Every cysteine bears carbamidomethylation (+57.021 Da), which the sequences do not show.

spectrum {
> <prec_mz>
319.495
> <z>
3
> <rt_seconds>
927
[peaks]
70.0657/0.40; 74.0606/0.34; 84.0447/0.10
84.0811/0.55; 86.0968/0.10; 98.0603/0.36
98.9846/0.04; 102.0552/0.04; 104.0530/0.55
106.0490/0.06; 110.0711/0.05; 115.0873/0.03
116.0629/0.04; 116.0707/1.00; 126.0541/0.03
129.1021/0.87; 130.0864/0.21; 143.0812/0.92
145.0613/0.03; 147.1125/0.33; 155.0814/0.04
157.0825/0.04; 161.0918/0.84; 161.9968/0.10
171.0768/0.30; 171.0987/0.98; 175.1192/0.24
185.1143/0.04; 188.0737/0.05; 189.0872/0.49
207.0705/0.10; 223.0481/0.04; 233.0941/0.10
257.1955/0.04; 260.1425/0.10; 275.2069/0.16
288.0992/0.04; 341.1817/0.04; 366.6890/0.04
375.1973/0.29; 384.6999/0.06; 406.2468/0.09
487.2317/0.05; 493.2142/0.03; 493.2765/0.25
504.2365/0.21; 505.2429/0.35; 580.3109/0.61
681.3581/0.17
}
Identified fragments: 147.1125 y1, 74.0606 y1²⁺, 275.2069 y2, 406.2468 y3, 493.2765 y4, 580.3109 y5, 681.3581 y6, 341.1817 y6²⁺, 384.6999 y7²⁺, 189.0872 b2, 129.1021 y1-H2O, 130.0864 y1-NH3, 257.1955 y2-H2O, 171.0768 b2-H2O, 161.0918 a2, 84.0811 immonium K-NH3, 104.0530 immonium M
Assignment: STSTSSMKK
Reliability: high, 99%
Alternatives: -
Mods: none
Elemental formula: C37H69N11O16S
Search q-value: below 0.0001

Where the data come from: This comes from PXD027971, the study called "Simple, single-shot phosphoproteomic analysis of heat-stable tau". Species listed for the study: Macaca mulatta and Rattus norvegicus. Sample conditions: material: dorsolateral prefrontal cortex; time: 25.3 years of age; age group: aged; extract: heat-stable fraction, total lysate (unenriched). enzyme=trypsin. Instrument used: Q Exactive.